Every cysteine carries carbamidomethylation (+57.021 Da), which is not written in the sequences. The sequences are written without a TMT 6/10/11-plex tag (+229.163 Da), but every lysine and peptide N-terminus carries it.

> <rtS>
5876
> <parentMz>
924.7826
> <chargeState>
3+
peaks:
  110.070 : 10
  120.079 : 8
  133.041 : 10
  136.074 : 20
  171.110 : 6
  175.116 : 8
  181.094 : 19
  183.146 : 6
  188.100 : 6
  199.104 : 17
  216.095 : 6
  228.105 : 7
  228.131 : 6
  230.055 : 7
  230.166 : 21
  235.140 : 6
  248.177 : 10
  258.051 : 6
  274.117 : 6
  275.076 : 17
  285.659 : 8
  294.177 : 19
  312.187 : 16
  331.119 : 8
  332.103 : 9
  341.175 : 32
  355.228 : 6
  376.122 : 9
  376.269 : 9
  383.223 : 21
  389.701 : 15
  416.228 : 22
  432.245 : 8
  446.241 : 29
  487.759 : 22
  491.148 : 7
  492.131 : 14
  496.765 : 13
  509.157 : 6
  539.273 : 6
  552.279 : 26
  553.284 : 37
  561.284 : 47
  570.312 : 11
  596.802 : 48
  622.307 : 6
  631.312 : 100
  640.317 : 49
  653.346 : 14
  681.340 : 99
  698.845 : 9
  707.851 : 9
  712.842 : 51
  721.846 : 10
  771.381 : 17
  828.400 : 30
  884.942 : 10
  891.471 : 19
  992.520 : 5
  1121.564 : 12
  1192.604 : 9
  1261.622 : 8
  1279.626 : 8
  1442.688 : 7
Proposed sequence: ADHQPLTEASYVNLPTIALCNTD - confident, 99%
Formula: C117[13C]4H191N30[15N]O41S; Calculated mass: 2771.3639 Da; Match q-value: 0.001; Source protein: Small ribosomal subunit protein uS2 (Rpsa, P14206); Observed mass: 2771.326 Da; Peptide ends: one end was not made by the enzyme
Explained peaks:
imm H 110.070
imm C(cam) 133.041
imm Y 136.074
internal-PT-CO 171.110
internal-PT-H2O 181.094
internal-NT-CO 188.100
internal-PT 199.104
internal-NT 216.095
internal-NL 228.131
tag ion 230.166
internal-LC 274.117
internal-CN 275.076
internal-PLT-H2O 294.177
internal-PLT 312.187
y(3)-H2O 331.119
y(3)-NH3 332.103
b(4) 2+ 341.175
internal-CNT 376.122
internal-PTIA 383.223
b(5) 2+ 389.701
b(2) 416.228
b(6) 2+ 446.241
b(7)-H2O 2+ 487.759
y(4)-H2O 491.148
y(4)-NH3 492.131
b(7) 2+ 496.765
y(4) 509.157
b(8)-H2O 2+ 552.279
b(3) 553.284
b(8) 2+ 561.284
b(9) 2+ 596.802
b(10)-H2O 2+ 631.312
b(10) 2+ 640.317
a(4) 653.346
b(4) 681.340
b(11)-H2O 2+ 712.842
b(11) 2+ 721.846
b(12) 2+ 771.381
b(13) 2+ 828.400
b(14) 2+ 884.942
b(6) 891.471
b(7) 992.520
b(8) 1121.564
b(9) 1192.604
b(10)-H2O 1261.622
b(10) 1279.626
b(11) 1442.688

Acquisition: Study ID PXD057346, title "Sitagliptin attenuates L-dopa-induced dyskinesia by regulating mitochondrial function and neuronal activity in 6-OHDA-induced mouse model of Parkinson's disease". The sample is from Mus musculus. The protease here was trypsin. Which instrument and fragmentation? Orbitrap Exploris 240 and HCD.